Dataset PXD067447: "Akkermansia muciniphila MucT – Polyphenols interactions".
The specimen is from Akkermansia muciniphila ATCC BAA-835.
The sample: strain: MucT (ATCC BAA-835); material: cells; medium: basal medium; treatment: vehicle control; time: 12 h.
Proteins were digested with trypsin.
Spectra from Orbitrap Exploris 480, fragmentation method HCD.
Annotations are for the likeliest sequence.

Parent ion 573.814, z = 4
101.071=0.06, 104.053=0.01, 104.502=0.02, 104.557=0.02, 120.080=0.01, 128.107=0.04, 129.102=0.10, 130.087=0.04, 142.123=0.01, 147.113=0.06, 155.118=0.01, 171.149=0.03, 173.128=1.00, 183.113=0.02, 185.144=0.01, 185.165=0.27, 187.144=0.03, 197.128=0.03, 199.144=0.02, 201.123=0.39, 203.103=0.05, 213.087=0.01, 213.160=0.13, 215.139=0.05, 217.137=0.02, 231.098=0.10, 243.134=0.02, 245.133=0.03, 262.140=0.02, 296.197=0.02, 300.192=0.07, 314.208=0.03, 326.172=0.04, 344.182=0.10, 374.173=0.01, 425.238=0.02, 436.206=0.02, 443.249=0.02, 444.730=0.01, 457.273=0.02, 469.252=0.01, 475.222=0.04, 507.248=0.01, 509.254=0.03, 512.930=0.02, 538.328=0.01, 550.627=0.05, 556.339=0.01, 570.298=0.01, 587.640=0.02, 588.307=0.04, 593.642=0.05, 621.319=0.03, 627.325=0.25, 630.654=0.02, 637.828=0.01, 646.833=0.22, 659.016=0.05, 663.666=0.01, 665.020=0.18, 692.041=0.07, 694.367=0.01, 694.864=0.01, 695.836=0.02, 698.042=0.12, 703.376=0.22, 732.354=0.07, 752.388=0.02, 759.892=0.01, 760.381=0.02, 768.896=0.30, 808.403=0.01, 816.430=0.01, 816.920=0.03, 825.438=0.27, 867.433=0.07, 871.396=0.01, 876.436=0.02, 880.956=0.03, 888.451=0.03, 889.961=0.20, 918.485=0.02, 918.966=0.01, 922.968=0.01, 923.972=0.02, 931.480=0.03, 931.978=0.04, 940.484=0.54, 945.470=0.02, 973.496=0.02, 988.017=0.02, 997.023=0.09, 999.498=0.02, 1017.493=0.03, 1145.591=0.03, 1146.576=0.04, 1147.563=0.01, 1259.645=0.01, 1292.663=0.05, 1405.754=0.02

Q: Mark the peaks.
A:
* 147.11 = y1 +K
* 262.14 = y2 +D
* 436.21 = y4 +SS
* 732.35 = y8
* 888.45 = y9 +R
* 444.73 = y9++
* 1017.49 = y10 +E
* 509.25 = y10++
* 1145.59 = y11 +K
* 1292.66 = y12 +F
* 646.83 = y12++
* 1405.75 = y13 +I
* 703.38 = y13++
* 469.25 = y13+++
* 768.90 = y14++ +M
* 512.93 = y14+++
* 825.44 = y15++ +L
* 550.63 = y15+++
* 889.96 = y16++ +E
* 593.64 = y16+++
* 940.48 = y17++ +T
* 627.33 = y17+++
* 997.02 = y18++ +L
* 665.02 = y18+++
* 698.04 = y19+++ +V
* 201.12 = b2 +TV
* 300.19 = b3 +V
* 129.10 = y1-H2O
* 130.09 = y1-NH3
* 637.83 = y12-H2O++
* 694.37 = y13-H2O++
* 694.86 = y13-NH3++
* 759.89 = y14-H2O++
* 760.38 = y14-NH3++
* 816.43 = y15-H2O++
* 816.92 = y15-NH3++
* 880.96 = y16-H2O++
* 931.48 = y17-H2O++
* 931.98 = y17-NH3++
* 988.02 = y18-H2O++
* 183.11 = b2-H2O
* 173.13 = a2
* 171.15 = VV-CO internal
* 185.17 = VL-CO internal
* 187.14 = LT-CO internal
* 197.13 = LT-H2O internal
* 199.14 = VV internal
* 203.10 = TE-CO internal
* 213.09 = TE-H2O internal
* 213.16 = VL internal
* 215.14 = LT internal
* 217.14 = LM-CO internal
* 231.10 = TE internal
* 243.13 = EL internal
* 245.13 = LM internal
* 296.20 = VLT-H2O internal
* 314.21 = VLT internal
* 326.17 = LTE-H2O internal
* 344.18 = LTE internal
* 374.17 = ELM internal
* 443.25 = VLTE internal
* 475.22 = TELM internal
* 104.05 = immonium M
* 120.08 = immonium F

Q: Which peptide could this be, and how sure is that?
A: TVVLTELMIFKERPGAASSDK (secure)

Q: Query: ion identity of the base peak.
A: m/z 173.128 is identified as a2, representing the first 2 residues (TV), charge 1+, minus CO.

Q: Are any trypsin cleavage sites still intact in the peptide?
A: 1, after K11.